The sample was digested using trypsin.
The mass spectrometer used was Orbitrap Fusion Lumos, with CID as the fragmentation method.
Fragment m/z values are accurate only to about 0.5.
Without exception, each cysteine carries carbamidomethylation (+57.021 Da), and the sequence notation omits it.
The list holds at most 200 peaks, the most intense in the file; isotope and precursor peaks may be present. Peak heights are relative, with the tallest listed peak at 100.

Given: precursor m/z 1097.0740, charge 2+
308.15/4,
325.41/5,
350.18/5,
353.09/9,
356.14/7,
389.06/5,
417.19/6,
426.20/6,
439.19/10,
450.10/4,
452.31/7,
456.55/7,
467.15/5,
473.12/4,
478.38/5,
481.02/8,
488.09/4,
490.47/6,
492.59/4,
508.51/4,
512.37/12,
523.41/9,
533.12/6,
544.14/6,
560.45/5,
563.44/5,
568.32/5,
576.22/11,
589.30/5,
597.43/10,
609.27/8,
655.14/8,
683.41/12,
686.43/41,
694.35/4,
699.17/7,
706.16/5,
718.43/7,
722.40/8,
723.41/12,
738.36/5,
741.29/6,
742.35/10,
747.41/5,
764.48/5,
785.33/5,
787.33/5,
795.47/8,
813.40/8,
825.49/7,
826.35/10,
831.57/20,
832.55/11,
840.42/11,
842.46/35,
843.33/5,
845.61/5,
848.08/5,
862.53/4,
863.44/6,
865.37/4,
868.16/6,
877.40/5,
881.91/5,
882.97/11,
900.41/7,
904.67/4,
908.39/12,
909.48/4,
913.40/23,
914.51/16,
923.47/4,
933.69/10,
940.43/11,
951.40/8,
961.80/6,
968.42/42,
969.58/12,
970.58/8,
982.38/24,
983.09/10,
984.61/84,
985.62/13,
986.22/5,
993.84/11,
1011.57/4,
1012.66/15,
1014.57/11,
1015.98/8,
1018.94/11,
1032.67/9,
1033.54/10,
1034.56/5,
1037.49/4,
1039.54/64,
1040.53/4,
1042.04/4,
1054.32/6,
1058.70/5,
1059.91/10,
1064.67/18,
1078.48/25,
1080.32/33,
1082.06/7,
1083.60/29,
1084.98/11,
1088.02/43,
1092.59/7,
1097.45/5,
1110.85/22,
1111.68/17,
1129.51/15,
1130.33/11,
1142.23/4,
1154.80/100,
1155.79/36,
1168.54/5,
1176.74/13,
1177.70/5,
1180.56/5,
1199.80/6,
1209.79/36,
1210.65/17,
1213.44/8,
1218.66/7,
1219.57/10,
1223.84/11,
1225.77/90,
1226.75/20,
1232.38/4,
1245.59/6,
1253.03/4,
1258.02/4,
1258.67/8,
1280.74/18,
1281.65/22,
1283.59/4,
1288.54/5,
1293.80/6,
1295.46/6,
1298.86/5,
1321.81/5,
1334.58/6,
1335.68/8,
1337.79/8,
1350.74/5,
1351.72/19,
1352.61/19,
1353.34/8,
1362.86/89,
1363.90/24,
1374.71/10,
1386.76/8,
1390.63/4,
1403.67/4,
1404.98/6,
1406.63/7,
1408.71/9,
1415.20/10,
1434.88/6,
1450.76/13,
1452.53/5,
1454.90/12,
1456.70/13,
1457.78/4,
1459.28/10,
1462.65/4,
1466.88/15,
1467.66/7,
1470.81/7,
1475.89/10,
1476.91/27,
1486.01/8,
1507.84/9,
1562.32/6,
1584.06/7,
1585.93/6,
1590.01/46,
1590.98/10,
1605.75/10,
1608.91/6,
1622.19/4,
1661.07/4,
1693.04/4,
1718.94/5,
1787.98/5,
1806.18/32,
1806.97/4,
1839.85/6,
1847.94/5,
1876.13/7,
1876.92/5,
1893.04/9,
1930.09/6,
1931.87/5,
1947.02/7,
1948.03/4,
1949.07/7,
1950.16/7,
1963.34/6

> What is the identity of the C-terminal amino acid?
It is lysine (K).

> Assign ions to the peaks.
686.43: y7 | 842.46: y9 +GV | 913.40: y10 +A | 984.61: y11 +A | 1083.60: y12 +V | 1154.80: y13 +A | 1225.77: y14 +A | 1362.86: y15 +H | 1475.89: y16 +L | 1590.01: y17 +N | 795.47: y17^2 | 1661.07: y18 +A | 982.38: y22^2 | 718.43: b8 | 831.57: b9 +L | 968.42: b10 +H | 1039.54: b11 +A | 1209.79: b13 +AV | 1280.74: b14 +A | 1351.72: b15 +A | 1408.71: b16 +G | 1507.84: b17 +V | 1693.04: b19 +NA | 1806.18: b20 +L | 1893.04: b21 +S | 825.49: y9-NH3 | 813.40: b9-H2O | 1092.59: b12-H2O | 576.22: a7 | 940.43: a10 | 1011.57: a11 | 1088.02: p-H2O^2 | 832.55: b9+i | 843.33: y9+i | 914.51: y10+i | 969.58: b10+i | 985.62: y11+i | 1040.53: b11+i | 1155.79: y13+i | 1210.65: b13+i | 1226.75: y14+i | 1352.61: b15+i | 1363.90: y15+i | 1590.98: y17+i

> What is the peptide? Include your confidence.
MVASSGANLHAAVAAGVNALSGPK
Probability: 99%
Other contenders: none found

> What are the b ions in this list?
b8, b9, b10, b11, b13, b14, b15, b16, b17, b19, b20 and b21.

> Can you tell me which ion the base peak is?
m/z 1154.80 is identified as y13, representing the last 13 residues (AVAAGVNALSGPK), charge 1+.

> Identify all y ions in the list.
y7, y9, y10, y11, y12, y13, y14, y15, y16, y17, y18 and y22.